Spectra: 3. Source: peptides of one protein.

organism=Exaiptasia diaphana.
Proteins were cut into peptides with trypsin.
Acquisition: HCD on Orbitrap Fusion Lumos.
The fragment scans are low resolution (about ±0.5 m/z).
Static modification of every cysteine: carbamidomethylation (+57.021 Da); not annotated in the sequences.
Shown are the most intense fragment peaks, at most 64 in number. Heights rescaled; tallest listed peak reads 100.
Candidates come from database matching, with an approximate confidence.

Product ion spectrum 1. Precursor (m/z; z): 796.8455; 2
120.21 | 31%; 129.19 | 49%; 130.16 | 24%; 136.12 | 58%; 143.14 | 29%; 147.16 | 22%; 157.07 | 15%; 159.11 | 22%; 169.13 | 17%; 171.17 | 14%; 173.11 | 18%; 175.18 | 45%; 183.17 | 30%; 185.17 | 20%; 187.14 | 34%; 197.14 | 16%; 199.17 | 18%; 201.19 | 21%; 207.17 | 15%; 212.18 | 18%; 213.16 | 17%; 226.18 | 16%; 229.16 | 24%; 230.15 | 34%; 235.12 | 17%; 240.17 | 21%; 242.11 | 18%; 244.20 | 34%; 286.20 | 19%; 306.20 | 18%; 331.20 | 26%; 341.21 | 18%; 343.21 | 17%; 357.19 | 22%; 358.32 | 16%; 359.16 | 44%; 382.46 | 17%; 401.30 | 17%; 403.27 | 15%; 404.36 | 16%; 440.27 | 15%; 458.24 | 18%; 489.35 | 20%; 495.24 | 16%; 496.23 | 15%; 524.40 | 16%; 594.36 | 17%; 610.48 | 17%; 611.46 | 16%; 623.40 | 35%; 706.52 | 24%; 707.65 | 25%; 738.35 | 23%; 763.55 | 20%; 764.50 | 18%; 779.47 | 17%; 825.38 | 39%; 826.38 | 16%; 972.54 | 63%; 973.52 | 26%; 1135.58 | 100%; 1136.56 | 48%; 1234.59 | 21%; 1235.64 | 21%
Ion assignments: y1+ +R 175.18, y4+ +YAD 524.40, y5+ +V 623.40, y6+ +D 738.35, y7+ +S 825.38, y8+ +F 972.54, y9+ +Y 1135.58, y10+ +V 1234.59, b2+ +DG 173.11, b3+ +G 230.15, b4+ +E 359.16, b5+ +V 458.24, y1-H2O+ 157.07, y3-H2O+ 343.21, b3-H2O+ 212.18, b4-H2O+ 341.21, b5-H2O+ 440.27, a4+ 331.20, Imm-F 120.21, Imm-Y 136.12, y7+ isotope 826.38, y8+ isotope 973.52, y9+ isotope 1136.56
First choice: DGGEVYFSDVYADR 0.99

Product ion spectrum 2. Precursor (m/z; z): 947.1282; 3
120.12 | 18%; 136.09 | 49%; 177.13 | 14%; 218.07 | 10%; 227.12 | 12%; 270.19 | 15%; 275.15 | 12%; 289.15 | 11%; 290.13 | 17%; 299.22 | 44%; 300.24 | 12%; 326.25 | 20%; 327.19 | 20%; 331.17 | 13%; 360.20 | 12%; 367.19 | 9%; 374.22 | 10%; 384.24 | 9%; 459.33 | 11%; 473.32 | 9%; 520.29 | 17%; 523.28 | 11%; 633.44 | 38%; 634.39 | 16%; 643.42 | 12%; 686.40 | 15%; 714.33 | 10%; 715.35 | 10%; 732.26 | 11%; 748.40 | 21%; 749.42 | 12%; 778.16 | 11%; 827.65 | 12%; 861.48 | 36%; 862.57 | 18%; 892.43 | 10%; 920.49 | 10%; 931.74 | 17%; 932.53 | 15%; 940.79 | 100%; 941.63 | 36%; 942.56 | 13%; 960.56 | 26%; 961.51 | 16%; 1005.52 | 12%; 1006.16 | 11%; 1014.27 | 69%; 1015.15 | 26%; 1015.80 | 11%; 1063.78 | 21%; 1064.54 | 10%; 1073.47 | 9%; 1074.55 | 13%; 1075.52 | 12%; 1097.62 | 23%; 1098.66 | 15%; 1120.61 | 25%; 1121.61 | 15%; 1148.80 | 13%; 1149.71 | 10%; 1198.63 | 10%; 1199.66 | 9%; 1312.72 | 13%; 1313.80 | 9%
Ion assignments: y6+ 520.29, y7+ +L 633.44, y8+ +D 748.40, y9+ +L 861.48, y10+ +V 960.56, y11+ +H 1097.62, y12+ +T 1198.63, y13+ +N 1312.72, y15++ +LE 778.16, y16++ +V 827.65, y19++ +FPE 1014.27, y20++ +V 1063.78, y22++ +GL 1148.80, b3+ +YYG 384.24, b6+ +CGL 714.33, a2+ 299.22, y18++ or b16++ 940.79, Imm-F 120.12, Imm-Y 136.09, y7+ isotope 634.39, y8+ isotope 749.42, y9+ isotope 862.57, y10+ isotope 961.51, y11+ isotope 1098.66, y12+ isotope 1199.66, y13+ isotope 1313.80
First choice: YYGCGLVFPEVLENTHVLDLGSGSGR 0.99

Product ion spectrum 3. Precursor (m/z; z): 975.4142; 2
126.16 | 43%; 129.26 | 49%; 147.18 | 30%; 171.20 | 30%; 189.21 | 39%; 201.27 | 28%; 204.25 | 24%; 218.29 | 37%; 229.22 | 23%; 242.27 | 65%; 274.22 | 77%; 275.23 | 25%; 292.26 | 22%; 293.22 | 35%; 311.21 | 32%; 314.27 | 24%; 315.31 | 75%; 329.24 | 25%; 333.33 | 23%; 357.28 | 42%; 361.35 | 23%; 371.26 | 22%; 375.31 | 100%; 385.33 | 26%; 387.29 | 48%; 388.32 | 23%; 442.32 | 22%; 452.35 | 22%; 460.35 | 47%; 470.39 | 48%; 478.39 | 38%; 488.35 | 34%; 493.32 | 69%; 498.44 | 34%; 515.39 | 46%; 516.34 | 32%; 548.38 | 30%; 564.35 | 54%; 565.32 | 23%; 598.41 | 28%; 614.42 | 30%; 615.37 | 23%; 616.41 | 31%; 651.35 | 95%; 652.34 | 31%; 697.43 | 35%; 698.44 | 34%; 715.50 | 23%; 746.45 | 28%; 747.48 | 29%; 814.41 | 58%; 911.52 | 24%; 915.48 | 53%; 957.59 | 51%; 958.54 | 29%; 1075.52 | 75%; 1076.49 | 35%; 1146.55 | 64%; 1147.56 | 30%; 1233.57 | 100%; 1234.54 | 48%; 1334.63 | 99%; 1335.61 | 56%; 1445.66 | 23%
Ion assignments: y1+ +K 147.18, y2+ +A 218.29, y3+ +D 333.33, y4+ +C 493.32, y5+ +A 564.35, y6+ +S 651.35, y7+ +Y 814.41, y8+ +T 915.48, y9+ +C 1075.52, y10+ +A 1146.55, y11+ +S 1233.57, y12+ +T 1334.63, b2+ +TS 189.21, b4+ +AD 375.31, b5+ +L 488.35, b6+ +Q 616.41, y1-H2O+ 129.26, y2-NH3+ 201.27, y13-NH3+ 1445.66, b2-H2O+ 171.20, b3-H2O+ 242.27, b4-H2O+ 357.28, b5-H2O+ 470.39, b6-H2O+ 598.41, a5+ 460.35, y5+ isotope 565.32, y6+ isotope 652.34, y9+ isotope 1076.49, y10+ isotope 1147.56, y11+ isotope 1234.54, y12+ isotope 1335.61
First choice: TSADLQTSACTYSACDAK 0.99

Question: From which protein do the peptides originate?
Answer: Arsenite methyltransferase (A0A913WPN4).

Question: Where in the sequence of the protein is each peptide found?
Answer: TSADLQTSACTYSACDAK (28-45), YYGCGLVFPEVLENTHVLDLGSGSGR (66-91), DGGEVYFSDVYADR (185-198).

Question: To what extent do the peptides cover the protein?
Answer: Residue count: 58 covered of 369 total (16%).